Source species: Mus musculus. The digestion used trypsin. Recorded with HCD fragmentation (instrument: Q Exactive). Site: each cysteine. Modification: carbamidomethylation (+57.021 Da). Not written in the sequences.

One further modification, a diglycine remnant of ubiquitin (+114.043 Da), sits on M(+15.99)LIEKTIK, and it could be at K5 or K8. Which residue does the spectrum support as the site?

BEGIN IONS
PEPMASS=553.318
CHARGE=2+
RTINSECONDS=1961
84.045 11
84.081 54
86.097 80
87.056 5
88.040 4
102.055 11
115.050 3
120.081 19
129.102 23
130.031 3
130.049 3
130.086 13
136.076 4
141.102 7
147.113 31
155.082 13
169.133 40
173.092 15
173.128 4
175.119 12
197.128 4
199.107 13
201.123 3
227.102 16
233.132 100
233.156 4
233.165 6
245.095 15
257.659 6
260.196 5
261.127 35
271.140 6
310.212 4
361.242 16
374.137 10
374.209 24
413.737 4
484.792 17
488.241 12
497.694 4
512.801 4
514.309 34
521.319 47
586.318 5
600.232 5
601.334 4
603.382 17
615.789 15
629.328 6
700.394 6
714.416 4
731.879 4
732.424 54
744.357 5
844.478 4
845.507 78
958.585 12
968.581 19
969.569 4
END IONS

Position of the modification: K5. Written out: M(+15.99)LIEK(+114.04)TIK. K5 fits y1 at 147.113, y2 at 260.196 and y3 at 361.242; the alternative, K8, fails to.

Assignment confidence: almost certain, 99%
Identified fragments: 147.113 is y1, 260.196 is y2, 361.242 is y3, 603.382 is y4, 732.424 is y5, 845.507 is y6, 958.585 is y7, 261.127 is b2, 374.209 is b3, 129.102 is y1-H2O, 130.086 is y1-NH3, 714.416 is y5-H2O, 197.128 is b2-CH4SO, 310.212 is b3-CH4SO, 233.132 is a2, 521.319 is parent-CH4SO++, 586.318 is int IEK(+114.04)T, 84.045 is E-H2O immonium, 84.081 is K-NH3 immonium, 86.097 is L/I immonium, 102.055 is E immonium